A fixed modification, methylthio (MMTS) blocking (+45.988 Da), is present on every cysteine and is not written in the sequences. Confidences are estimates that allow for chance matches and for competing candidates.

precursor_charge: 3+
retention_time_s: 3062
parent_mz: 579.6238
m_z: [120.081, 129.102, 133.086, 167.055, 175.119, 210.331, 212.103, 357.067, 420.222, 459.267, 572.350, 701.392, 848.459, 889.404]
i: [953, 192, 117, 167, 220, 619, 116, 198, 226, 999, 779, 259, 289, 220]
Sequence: KYQPNEEFEIGNLR
Conf.: 0.90
Formula: C77H117N21O25
Calculated mass: 1735.8529 Da
Precursor mass error: -1.9 ppm
Explained intensity: 76%
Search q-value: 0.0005
Source protein: Abnormal cell migration protein 18-like fibronectin type I domain-containing protein (CELE_R05A10.1, H2L2J0)
Position in protein: 56-69
Order not shown by the fragments: K1-Q3, P4-E7, G11-L13
Identified fragments: {"120.081": "imm F", "175.119": "y1", "212.103": "int. PN", "420.222": "b3", "459.267": "y4", "572.350": "y5", "701.392": "y6", "848.459": "y7", "889.404": "b7"}

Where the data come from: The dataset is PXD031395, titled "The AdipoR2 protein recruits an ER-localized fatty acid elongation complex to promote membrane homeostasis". The study's record names Caenorhabditis elegans and Homo sapiens. Experimental condition: material: whole worms; genotype: HA::PAQR-2 (endogenous tag); extract: anti-HA immunoprecipitate; method: Q Exactive HF, HCD. The digestion used trypsin. Dissociation method: HCD.